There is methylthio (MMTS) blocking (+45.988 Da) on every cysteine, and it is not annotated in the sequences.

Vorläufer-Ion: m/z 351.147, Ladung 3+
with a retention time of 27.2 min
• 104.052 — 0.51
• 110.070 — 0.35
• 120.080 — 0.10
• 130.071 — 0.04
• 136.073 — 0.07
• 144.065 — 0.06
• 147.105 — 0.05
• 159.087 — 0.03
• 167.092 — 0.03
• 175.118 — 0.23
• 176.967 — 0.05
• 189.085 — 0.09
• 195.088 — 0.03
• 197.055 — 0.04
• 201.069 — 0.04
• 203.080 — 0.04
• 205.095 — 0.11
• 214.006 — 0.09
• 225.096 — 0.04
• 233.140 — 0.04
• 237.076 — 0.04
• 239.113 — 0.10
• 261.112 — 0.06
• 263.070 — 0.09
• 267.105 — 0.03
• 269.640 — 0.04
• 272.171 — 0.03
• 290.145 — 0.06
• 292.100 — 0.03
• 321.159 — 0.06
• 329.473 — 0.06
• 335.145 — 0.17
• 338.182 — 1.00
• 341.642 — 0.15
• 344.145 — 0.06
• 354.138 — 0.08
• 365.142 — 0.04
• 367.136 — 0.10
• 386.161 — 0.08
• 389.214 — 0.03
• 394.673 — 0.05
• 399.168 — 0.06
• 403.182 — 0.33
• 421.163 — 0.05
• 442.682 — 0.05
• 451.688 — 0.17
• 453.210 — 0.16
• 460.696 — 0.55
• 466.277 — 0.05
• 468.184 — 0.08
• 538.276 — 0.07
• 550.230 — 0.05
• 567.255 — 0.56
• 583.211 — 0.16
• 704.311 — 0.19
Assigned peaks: 175.118: y(1) +R; 338.182: y(2) +Y; 453.210: y(3) +D; 567.255: y(4) +N; 704.311: y(5) +H; 403.182: y(6)²⁺ +T; 460.696: y(7)²⁺ +D; 321.159: y(2)-NH3; 550.230: y(4)-NH3; 344.145: y(5)-NH3²⁺; 394.673: y(6)-NH3²⁺; 451.688: y(7)-H2O²⁺; 239.113: TH internal; 354.138: DTH internal; 367.136: HND internal; 468.184: DTHN internal; 104.052: imm. M; 110.070: imm. H; 136.073: imm. Y
Assignment: MDTHNDYR
How sure: 0.99
Modifications: none | Backbone bonds with an ion: 7 of 7 | Source protein: Venom allergen/ancylostoma secreted protein-like 7 isoform 3 (G4XWX6) | Residues: 46-53 | Specificity: one end was not made by the enzyme | Residues the ladder does not order: none

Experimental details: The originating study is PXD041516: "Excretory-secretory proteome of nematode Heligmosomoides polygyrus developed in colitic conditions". The sample was taken from Heligmosomoides polygyrus bakeri. Sample details: material: excretory-secretory products; time: L4 stage (6 days post infection). Digestion was done with trypsin. MS used: LTQ Orbitrap Elite.